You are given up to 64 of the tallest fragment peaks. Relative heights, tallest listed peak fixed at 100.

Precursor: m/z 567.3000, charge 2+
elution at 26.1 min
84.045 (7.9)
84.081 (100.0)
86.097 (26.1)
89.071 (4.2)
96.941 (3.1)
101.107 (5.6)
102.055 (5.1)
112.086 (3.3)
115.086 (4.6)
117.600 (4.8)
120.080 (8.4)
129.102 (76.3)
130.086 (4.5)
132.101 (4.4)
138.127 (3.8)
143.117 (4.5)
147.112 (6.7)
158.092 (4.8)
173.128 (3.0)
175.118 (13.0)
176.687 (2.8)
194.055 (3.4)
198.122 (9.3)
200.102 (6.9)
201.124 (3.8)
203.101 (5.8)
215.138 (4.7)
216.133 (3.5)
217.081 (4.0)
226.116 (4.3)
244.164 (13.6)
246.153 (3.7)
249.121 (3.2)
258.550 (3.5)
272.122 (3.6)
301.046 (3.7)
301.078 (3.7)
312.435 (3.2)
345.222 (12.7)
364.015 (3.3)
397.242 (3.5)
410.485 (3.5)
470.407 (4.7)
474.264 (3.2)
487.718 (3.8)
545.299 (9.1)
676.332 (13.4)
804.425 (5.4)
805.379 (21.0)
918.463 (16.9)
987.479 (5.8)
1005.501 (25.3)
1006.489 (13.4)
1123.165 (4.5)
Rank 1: KSIEMAEGLR
Conf.: very high
Modifications: none | Formula: C47H84N14O16S | Monoisotopic mass: 1132.5910 Da | Explained intensity: 54% | Backbone bonds with an ion: 8 of 9 | Source protein: Uncharacterized protein (NITMOv2_3620, A0A0K2GHC3) | Location: 69-78 | Species: Nitrospira moscoviensis | Observed mass: 1132.585 Da | Order not shown by the fragments: G8-L9
Explained peaks: 175.12: y1; 345.22: y3; 474.26: y4; 545.30: y5; 676.33: y6; 805.38: y7; 918.46: y8; 1005.50: y9; 216.13: b2; 158.09: y1-NH3; 987.48: y9-H2O; 198.12: b2-H2O; 101.11: a1; 84.05: immonium E-H2O; 84.08: immonium K-NH3; 86.10: immonium L/I; 102.06: immonium E; 112.09: immonium R-NH3

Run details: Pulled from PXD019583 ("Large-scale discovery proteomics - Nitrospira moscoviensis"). The sample under study is from Nitrospira moscoviensis. Conditions of this sample: run type: fraction series; strain: M-1; genome: NZ_CP011801.1; material: cells; medium: NOB mineral salts medium with nitrite; setting: membrane bioreactor, steady state; extract: soluble protein fraction, high pH reversed-phase fractionated; fraction: high pH fraction 2. The sample was digested using trypsin. The instrument was Q Exactive.